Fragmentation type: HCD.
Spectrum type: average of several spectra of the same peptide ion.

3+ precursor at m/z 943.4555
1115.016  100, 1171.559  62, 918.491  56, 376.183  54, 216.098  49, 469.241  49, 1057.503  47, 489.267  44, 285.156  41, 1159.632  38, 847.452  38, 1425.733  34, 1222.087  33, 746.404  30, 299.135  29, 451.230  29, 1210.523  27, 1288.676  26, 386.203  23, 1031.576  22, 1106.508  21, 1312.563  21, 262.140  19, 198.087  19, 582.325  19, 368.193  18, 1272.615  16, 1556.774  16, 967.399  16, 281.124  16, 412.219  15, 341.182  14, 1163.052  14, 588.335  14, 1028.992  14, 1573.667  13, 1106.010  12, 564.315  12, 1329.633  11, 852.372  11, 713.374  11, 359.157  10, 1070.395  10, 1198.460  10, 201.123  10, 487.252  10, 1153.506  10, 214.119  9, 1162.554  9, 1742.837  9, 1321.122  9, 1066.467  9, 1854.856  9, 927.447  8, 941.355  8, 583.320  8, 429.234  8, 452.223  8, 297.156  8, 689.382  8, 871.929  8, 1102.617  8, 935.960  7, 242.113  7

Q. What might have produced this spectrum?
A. AVNTTLN[+0.9840]GGEQWMHEGAIATGTVINDK, confident

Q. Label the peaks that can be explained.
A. 198.087 -> internal NT-H2O | 201.123 -> internal TV | 214.119 -> internal VN | 216.098 -> internal NT | 262.140 -> y2 | 285.156 -> b3 | 359.157 -> y3-NH3 | 368.193 -> b4-H2O | 376.183 -> y3 | 386.203 -> b4 | 469.241 -> b5-H2O | 487.252 -> b5 | 489.267 -> y4 | 582.325 -> b6-H2O | 583.320 -> b6-H2O 13C | 588.335 -> y5 | 689.382 -> y6 | 713.374 -> y14(2+) | 746.404 -> y7 | 847.452 -> y8 | 871.929 -> y16(2+) | 918.491 -> y9 | 927.447 -> y17-NH3(2+) | 935.960 -> y17(2+) | 1028.992 -> y19(2+) | 1031.576 -> y10 | 1057.503 -> y20(2+) | 1102.617 -> y11 | 1106.010 -> y21-H2O(2+) | 1106.508 -> y21-NH3(2+) | 1115.016 -> y21(2+) | 1159.632 -> y12 | 1162.554 -> y22-H2O(2+) | 1163.052 -> y22-NH3(2+) | 1171.559 -> y22(2+) | 1222.087 -> y23(2+) | 1288.676 -> y13 | 1321.122 -> y25-NH3(2+) | 1329.633 -> y25(2+) | 1425.733 -> y14 | 1556.774 -> y15

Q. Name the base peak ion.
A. The identity of the m/z 1115.016 peak is y21(2+): the last 21 residues (NGGEQWMHEGAIATGTVINDK), charge 2+.

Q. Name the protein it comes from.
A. Antigen 43 (flu, P39180), residues 146 to 172.